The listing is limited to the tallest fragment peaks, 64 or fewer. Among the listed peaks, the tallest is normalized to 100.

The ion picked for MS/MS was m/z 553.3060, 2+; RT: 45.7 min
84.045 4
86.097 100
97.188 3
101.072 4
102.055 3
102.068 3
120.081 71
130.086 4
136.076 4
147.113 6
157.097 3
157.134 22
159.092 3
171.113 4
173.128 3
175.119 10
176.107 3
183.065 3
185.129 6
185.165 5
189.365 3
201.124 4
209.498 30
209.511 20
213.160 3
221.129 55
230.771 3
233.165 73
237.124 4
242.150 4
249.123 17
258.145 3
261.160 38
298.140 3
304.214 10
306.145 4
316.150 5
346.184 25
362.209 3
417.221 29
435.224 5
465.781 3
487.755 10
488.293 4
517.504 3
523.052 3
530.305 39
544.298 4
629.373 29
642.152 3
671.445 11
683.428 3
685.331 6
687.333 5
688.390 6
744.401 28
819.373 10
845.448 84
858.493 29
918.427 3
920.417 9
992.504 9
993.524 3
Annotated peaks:
| m/z | ion |
|---|---|
| 175.119 | y1 +R |
| 346.184 | y3 +GN |
| 417.221 | y4 +A |
| 530.305 | y5 +L |
| 629.373 | y6 +V |
| 744.401 | y7 +D |
| 845.448 | y8 +T |
| 261.160 | b2 +LF |
| 362.209 | b3 +T |
| 487.755 | y9-H2O^2 |
| 233.165 | a2 |
| 544.298 | precursor-H2O^2 |
| 157.134 | internal LA-CO |
| 185.129 | internal LA |
| 185.165 | internal VL-CO |
| 213.160 | internal VL |
| 221.129 | internal FT-CO |
| 242.150 | internal LAG |
| 249.123 | internal FT |
| 298.140 | internal TDV-H2O |
| 316.150 | internal TDV |
| 86.097 | Imm-L/I |
| 120.081 | Imm-F |
Sequence: LFTDVLAGNR
Assignment confidence: 99%
Elemental formula: C49H80N14O15; Monoisotopic mass: 1104.5928 Da; Precursor mass error: +4.2 ppm; Matched intensity: 73%; Bonds covered: 7 of 9; Protein match: Slr0362 protein (slr0362, Q55579); Species: Synechocystis sp.; Neutral mass: 1104.597 Da; Stretches of unproven order: L1-F2, G8-N9

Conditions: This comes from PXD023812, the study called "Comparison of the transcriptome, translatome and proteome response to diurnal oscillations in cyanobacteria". Biological source: Synechocystis sp. PCC 6803 substr. GT-I. The sample: strain: PCC 6803 substrain GT-I; material: cells; medium: BG-11; setting: turbidostat photobioreactor, artificial day-night light regime, 7% CO2. Proteins were proteolysed with trypsin. Acquisition details: instrument Q Exactive HF, fragmentation HCD.